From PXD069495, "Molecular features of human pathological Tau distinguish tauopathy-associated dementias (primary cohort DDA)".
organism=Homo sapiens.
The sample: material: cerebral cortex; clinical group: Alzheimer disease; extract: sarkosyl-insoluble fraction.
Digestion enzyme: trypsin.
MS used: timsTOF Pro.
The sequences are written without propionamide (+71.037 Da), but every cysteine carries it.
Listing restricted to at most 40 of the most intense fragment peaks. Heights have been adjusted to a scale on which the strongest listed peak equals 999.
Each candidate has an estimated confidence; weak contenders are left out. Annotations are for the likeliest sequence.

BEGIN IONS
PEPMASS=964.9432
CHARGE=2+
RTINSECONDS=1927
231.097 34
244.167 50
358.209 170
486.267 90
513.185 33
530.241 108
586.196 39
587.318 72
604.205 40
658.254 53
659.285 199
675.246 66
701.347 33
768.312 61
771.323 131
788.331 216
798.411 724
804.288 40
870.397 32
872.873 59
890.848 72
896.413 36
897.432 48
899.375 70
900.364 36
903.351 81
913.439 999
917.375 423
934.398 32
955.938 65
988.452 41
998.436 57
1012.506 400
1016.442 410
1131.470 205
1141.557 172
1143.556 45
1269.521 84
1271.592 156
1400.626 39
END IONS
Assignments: 913.439 is y8; 798.411 is y7; 917.375 is b8; 1016.442 is b9; 1012.506 is y9; 788.331 is b7; 1131.470 is b10; 659.285 is b6; 1141.557 is y10; 358.209 is y3; 530.241 is b5; 486.267 is y4; 587.318 is y5; 955.938 is p-H2O^2; 872.873 is y15^2; 998.436 is b9-H2O; 244.167 is y2; 988.452 is a9; 896.413 is y8-NH3
Shortlist:
1. AISEEEEEVDPNTQNPK (99%)
Elemental formula: C79H125N21O35 | Calculated mass: 1927.8647 Da | Mass error: +3.7 ppm | Share of listed intensity explained: 79% | Cleavages seen: 11 of 16 | Protein: Huntingtin (HTT, P42858) | Location: 2338-2354 | Taxon: Homo sapiens | Order taken from the database: A1-I2, S3-E5, P11-N12, P16-K17